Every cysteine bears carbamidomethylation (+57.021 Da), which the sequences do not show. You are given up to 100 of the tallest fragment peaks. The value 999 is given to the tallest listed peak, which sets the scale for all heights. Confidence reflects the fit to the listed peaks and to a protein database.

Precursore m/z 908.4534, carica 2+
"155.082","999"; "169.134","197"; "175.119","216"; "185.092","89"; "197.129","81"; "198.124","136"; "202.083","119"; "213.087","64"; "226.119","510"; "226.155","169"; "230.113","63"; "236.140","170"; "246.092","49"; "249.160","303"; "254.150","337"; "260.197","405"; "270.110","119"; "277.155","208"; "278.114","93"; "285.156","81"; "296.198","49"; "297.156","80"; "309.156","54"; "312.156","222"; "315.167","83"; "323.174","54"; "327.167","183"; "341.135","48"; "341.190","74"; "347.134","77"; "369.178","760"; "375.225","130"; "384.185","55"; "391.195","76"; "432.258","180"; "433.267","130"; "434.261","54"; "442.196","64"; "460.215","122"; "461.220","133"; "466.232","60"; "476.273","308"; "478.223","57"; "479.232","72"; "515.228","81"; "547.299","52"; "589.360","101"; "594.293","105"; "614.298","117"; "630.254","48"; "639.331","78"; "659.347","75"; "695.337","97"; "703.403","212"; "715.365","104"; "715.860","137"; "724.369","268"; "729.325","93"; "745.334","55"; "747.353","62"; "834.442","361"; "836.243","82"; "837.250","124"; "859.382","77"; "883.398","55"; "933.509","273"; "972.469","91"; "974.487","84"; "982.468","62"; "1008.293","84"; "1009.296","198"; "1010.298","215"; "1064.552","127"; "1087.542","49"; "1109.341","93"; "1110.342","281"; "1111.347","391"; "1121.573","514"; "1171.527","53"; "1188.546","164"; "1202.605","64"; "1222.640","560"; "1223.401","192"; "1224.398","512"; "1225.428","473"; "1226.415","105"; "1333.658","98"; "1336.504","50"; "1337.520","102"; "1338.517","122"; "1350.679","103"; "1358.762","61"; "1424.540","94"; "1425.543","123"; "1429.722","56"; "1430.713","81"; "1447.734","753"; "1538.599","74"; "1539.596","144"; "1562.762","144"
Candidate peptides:
- GPVDPQTGMVMNITDLK: 0.99
PTMs: none | Precursor mass error: +0.9 ppm | Precursor neutral mass: 1814.892 Da | Stretches of unproven order: G1-P2, L16-K17
Ions assigned:
  155.082 b2
  169.134 internal PV-CO
  185.092 internal DP-CO
  197.129 internal PV
  198.124 internal PQ-CO
  213.087 internal DP
  226.119 internal PQ
  226.155 a3
  230.113 internal QT
  236.140 b3-H2O
  246.092 internal MN
  254.150 b3
  260.197 y2
  309.156 internal PQT-H2O
  312.156 internal PVD
  327.167 internal PQT
  369.178 b4
  375.225 y3
  442.196 internal DPQT
  466.232 b5
  476.273 y4
  515.228 internal PQTGM
  589.360 y5
  594.293 b6
  614.298 internal PQTGMV
  695.337 b7
  703.403 y6
  715.365 y13-H2O^2
  715.860 y13-NH3^2
  724.369 y13^2
  834.442 y7
  883.398 b9
  933.509 y8
  982.468 b10
  1064.552 y9
  1121.573 y10
  1333.658 y12-NH3
  1350.679 y12
  1429.722 y13-H2O
  1430.713 y13-NH3
  1447.734 y13
  1562.762 y14

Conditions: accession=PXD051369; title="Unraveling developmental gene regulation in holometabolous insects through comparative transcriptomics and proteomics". Derived from Bombyx mori. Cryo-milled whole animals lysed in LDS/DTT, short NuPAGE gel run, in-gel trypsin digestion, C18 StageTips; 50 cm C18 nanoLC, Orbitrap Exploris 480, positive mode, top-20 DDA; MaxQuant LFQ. The sample: material: whole animal; time: egg, freshly laid (white); stage: egg. enzyme=trypsin. MS/MS on Orbitrap Exploris 480, fragmentation by HCD.